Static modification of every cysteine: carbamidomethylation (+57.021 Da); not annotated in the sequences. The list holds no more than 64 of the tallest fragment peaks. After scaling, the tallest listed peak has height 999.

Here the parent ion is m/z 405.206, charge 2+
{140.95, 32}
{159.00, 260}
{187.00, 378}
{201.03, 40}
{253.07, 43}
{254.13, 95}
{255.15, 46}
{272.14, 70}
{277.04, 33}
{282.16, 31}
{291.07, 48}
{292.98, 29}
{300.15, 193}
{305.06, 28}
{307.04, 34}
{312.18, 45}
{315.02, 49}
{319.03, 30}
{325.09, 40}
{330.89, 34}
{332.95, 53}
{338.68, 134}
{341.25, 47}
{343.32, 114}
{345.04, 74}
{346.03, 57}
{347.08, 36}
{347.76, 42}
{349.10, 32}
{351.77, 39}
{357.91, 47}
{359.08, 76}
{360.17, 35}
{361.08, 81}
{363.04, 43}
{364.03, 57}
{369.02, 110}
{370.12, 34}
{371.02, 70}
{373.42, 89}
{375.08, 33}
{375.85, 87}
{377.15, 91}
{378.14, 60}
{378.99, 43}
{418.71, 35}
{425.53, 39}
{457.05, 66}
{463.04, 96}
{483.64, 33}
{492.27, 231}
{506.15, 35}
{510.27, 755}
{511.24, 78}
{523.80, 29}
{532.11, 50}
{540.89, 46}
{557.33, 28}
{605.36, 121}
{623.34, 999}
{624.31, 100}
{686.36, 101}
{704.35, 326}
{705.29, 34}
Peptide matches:
* GEIEKSF - 70%
Measured neutral mass: 808.397 Da
Fragment ions:
623.34,y5
510.27,y4
187.00,b2
159.00,a2
492.27,y4-H2O
300.15,b3
605.36,y5-H2O
624.31,y5 iso1
377.15,y6++
511.24,y4 iso1
272.14,a3
253.07,y2
282.16,b3-H2O
557.33,b5

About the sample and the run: Origin (species): Schizosaccharomyces pombe OY26. The sample: strain: oy26; material: whole cell lysate; extract: in-gel digest with AspN. The peptides result from digestion with Asp-N. The instrument was LTQ Orbitrap Elite, and the fragmentation method was CID. Fragment m/z values are accurate only to about 0.5.